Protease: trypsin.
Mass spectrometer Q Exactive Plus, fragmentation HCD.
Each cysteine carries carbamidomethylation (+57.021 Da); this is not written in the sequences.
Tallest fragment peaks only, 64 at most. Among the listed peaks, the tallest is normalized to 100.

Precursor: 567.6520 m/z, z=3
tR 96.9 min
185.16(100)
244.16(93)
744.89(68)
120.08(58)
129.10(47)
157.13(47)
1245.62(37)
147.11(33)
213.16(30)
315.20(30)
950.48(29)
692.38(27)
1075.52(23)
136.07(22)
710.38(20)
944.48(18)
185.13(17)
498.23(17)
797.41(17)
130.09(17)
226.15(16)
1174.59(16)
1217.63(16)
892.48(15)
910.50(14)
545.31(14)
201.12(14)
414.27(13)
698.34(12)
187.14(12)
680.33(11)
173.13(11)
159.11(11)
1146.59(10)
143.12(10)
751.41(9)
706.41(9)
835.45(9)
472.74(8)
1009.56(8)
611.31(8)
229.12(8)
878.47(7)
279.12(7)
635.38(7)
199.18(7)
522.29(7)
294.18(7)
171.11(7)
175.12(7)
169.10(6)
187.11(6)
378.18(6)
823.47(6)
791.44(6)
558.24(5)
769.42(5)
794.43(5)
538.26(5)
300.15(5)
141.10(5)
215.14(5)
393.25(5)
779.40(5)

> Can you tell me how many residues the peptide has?
Peptide length = 15 residues.

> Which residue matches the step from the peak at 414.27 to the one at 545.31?
Spacing 131.04 -> methionine (M), residue mass 131.04.

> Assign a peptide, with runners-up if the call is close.
IVPREDISVFMVAPK (0.99)

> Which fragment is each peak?
ion	m/z
y1	147.11
y2	244.16
y3	315.20
y4	414.27
y5	545.31
y6	692.38
y7	791.44
y8	878.47
y13 2+	744.89
y14 2+	794.43
b2	213.16
b6	710.38
b7	823.47
b8	910.50
b9	1009.56
y1-H2O	129.10
y1-NH3	130.09
y2-H2O	226.15
y11-H2O	1217.63
b8-H2O	892.48
a2	185.16
AP-CO internal	141.10
VA-CO internal	143.12
SV-CO internal	159.11
AP internal	169.10
VA internal	171.11
IS-CO internal	173.13
SV internal	187.11
IS internal	201.12
DI internal	229.12
FM internal	279.12
VFM internal	378.18
PRED internal	498.23
PREDI internal	611.31
PREDIS internal	698.34
imm F	120.08

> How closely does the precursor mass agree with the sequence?
m/z (calc) = 567.6516; error = +0.6 ppm.

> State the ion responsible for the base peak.
The signal at m/z 185.16 corresponds to a2, namely the first 2 residues (IV), charge 1+, minus CO.